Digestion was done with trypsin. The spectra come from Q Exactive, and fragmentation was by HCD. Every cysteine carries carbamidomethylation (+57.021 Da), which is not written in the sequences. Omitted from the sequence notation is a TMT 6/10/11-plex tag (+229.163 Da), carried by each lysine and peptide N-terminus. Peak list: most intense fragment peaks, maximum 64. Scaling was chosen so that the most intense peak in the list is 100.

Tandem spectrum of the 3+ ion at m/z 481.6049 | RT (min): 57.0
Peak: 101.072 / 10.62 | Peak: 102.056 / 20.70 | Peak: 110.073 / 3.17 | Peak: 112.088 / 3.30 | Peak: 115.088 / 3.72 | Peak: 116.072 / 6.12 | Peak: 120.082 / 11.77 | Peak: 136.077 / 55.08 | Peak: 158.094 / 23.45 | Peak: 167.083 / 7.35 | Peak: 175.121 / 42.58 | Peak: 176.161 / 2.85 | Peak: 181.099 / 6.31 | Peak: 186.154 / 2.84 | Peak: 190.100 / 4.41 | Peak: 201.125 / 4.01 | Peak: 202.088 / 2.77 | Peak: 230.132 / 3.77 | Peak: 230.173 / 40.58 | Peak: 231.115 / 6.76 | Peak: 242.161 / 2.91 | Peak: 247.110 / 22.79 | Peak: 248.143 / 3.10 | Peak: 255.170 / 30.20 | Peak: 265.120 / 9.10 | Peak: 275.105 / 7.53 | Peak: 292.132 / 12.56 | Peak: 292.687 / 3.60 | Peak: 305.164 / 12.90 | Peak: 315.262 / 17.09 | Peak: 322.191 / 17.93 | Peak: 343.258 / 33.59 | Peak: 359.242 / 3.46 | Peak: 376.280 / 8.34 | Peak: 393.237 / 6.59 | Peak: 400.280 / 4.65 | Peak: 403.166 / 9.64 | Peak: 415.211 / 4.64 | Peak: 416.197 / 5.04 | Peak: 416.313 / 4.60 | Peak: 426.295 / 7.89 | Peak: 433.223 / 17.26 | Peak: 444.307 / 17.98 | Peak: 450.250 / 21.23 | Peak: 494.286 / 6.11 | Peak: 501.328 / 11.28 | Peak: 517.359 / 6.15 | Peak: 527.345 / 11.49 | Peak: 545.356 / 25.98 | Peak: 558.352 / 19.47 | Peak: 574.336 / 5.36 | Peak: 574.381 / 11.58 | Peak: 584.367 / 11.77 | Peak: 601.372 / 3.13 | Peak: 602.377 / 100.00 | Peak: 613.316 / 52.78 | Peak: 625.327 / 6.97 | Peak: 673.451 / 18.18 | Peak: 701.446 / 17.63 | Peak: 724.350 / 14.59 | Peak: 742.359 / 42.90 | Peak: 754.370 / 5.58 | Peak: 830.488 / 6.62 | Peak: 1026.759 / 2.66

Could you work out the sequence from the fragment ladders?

Precursor m/z 481.6049 at 3+ works out to 1441.793 Da neutral mass.

Beginning at water plus a proton (19.018), read the y ions from the C-terminus:
y1 175.121: +156.103 = R
y2 322.191: +147.070 = F
y3 450.250: +128.059 = Q
y4 613.316: +163.066 = Y
y5 742.359: +129.043 = E
From the final y ion to the full peptide (MH+): 700.44 = an unread stretch

Starting from a proton (1.007), the b series reads from the N-terminus:
b1 343.258: +342.251 = L/I with the terminal +229.16
b2 444.307: +101.049 = T
b3 545.356: +101.049 = T
b4 602.377: +57.021 = G
b5 701.446: +99.069 = V
b6 830.488: +129.042 = E

LTTGVEYQFR is the matched peptide, and its calculated mass is 1441.777 Da. The mass differences alone cannot distinguish L from I.

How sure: 0.99
Fragment ions: immonium Q (101.07), immonium E (102.06), immonium R-NH3 (112.09), immonium F (120.08), immonium Y (136.08), y1-NH3 (158.09), y1 (175.12), cleaved tag (230.17), YQ internal (292.13), y2-NH3 (305.16), a1 (315.26), y2 (322.19), b1 (343.26), a2 (416.31), b2-H2O (426.30), y3-NH3 (433.22), b2 (444.31), y3 (450.25), a3 (517.36), b3-H2O (527.35), b3 (545.36), a4 (574.38), b4-H2O (584.37), b4 (602.38), y4 (613.32), a5 (673.45), b5 (701.45), y5-H2O (724.35), y5 (742.36), b6 (830.49)